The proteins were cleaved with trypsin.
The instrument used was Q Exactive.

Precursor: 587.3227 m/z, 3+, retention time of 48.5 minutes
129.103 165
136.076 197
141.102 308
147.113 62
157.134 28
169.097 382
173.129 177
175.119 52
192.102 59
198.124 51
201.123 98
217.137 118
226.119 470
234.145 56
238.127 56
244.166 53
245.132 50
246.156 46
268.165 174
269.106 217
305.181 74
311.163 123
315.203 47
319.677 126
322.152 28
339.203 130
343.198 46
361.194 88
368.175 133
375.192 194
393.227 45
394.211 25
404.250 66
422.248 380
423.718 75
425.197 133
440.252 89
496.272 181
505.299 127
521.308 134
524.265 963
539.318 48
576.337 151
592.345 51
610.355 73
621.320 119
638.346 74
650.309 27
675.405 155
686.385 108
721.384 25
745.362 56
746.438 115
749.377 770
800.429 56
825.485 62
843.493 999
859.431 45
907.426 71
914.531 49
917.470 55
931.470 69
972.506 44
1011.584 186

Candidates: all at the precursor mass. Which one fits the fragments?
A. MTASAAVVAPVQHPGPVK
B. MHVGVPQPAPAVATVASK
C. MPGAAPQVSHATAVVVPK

B. Matched b and y ions per candidate: 1 for A, 22 for B and 3 for C.

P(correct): 99%
Assignments: 147.113 [y1 +K] | 234.145 [y2 +S] | 305.181 [y3 +A] | 404.250 [y4 +V] | 505.299 [y5 +T] | 576.337 [y6 +A] | 675.405 [y7 +V] | 746.438 [y8 +A] | 843.493 [y9 +P] | 422.248 [y9^2] | 914.531 [y10 +A] | 1011.584 [y11 +P] | 269.106 [b2 +MH] | 368.175 [b3 +V] | 425.197 [b4 +G] | 524.265 [b5 +V] | 621.320 [b6 +P] | 311.163 [b6^2] | 749.377 [b7 +Q] | 375.192 [b7^2] | 423.718 [b8^2 +P] | 917.470 [b9 +A] | 129.103 [y1-18] | 825.485 [y9-18] | 496.272 [a5] | 721.384 [a7] | 141.102 [int(PA-28)] | 169.097 [int(PA)] | 173.129 [int(TV-28)] | 198.124 [int(PQ-28)] | 201.123 [int(TV)] | 226.119 [int(PQ)] | 268.165 [int(PAV)] | 339.203 [int(APAV)] | 343.198 [int(AVAT)] | 393.227 [int(HVGV)] | 394.211 [int(PQPA)] | 440.252 [int(PAVAT)] | 539.318 [int(PAVATV)]